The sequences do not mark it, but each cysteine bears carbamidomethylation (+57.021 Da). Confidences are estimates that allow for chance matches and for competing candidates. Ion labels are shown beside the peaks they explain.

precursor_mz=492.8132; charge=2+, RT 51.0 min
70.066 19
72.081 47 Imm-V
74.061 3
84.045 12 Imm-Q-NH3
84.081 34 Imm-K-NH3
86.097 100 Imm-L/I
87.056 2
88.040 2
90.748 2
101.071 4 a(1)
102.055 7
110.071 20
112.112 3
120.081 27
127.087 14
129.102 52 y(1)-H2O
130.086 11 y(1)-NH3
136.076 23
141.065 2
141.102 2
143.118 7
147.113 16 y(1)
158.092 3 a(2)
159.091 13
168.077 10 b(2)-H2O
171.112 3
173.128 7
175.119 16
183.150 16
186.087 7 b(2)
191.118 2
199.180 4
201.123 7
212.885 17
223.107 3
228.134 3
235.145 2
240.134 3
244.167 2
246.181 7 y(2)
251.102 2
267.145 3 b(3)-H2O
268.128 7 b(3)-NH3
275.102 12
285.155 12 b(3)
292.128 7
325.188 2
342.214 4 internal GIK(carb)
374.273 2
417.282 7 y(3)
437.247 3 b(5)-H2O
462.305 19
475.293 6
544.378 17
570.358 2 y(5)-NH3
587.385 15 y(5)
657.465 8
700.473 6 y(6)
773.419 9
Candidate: QGVLGIK(carb)VK (strong, 90%)
Formula: C44H81N13O12 | Error: -0.9 ppm | Intensity explained: 53% | Bonds covered: 6 of 8 | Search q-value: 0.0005 | Protein match: 40S ribosomal protein S3 (DPMN_117223, A0A9D4KPG3) | Position in protein: 179-187 | Organism: Dreissena polymorpha | Precursor neutral mass: 983.612 Da | Residues the ladder does not order: Q1-G2, G5-I6

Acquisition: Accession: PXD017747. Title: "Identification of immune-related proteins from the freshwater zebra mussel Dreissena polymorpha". The sample was sourced from Dreissena polymorpha. The protease used was trypsin. The mass spectrometer used for acquisition was Q Exactive HF.